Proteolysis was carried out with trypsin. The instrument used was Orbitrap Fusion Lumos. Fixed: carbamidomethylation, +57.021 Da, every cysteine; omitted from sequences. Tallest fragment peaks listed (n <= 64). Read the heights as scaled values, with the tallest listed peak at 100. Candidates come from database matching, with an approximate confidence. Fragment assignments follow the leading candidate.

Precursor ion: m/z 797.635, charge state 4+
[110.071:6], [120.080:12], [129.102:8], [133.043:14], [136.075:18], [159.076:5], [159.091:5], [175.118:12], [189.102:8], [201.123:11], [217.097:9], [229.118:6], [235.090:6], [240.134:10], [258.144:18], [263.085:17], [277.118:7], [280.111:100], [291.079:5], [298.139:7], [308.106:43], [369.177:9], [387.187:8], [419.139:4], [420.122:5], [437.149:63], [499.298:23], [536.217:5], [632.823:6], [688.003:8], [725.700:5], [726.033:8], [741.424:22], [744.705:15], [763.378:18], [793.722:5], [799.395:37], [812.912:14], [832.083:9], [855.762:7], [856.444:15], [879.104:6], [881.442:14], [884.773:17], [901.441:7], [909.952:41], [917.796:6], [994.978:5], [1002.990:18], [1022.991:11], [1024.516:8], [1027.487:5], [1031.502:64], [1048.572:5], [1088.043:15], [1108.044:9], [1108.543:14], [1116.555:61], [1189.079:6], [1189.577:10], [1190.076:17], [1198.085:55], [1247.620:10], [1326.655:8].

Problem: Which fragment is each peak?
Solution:
* 110.071 = immonium H
* 120.080 = immonium F
* 133.043 = a1
* 136.075 = immonium Y
* 159.076 = internal SA
* 159.091 = immonium W
* 175.118 = y1
* 201.123 = internal EV-CO
* 229.118 = internal EV
* 240.134 = internal VSA-H2O
* 258.144 = internal VSA
* 277.118 = internal FE
* 280.111 = a2
* 308.106 = b2
* 387.187 = internal EVSA
* 419.139 = b3-H2O
* 437.149 = b3
* 499.298 = y4
* 536.217 = b4
* 632.823 = y10^2+
* 688.003 = y17^3+
* 725.700 = y18^3+
* 726.033 = y18^3+ 13C
* 741.424 = y6
* 744.705 = y19^3+
* 763.378 = y12^2+
* 812.912 = y13^2+
* 832.083 = y21^3+
* 855.762 = y22^3+
* 856.444 = y7
* 881.442 = y14^2+
* 884.773 = y23^3+
* 901.441 = y15-NH3^2+
* 909.952 = y15^2+
* 917.796 = y24^3+
* 1002.990 = y16^2+
* 1022.991 = y17-NH3^2+
* 1031.502 = y17^2+
* 1088.043 = y18^2+
* 1108.044 = y19-NH3^2+
* 1108.543 = y19-NH3^2+ 13C
* 1116.555 = y19^2+
* 1189.079 = y20-H2O^2+
* 1189.577 = y20-NH3^2+
* 1190.076 = y20-NH3^2+ 13C
* 1198.085 = y20^2+
* 1247.620 = y21^2+
* 1326.655 = y23^2+

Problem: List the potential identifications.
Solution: CFEVSAVYGLGWGHVFNHRDDLEPINR 99%

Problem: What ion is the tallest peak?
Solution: Ion a2 is the peak at m/z 280.111: the first 2 residues (CF), charge 1+, minus CO.

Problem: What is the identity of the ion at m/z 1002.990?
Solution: The peak at m/z 1002.990 is assigned to y16^2+, which represents the last 16 residues (WGHVFNHRDDLEPINR), charge 2+.

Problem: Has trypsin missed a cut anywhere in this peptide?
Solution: Missed cleavages: 1; C-terminal to R19.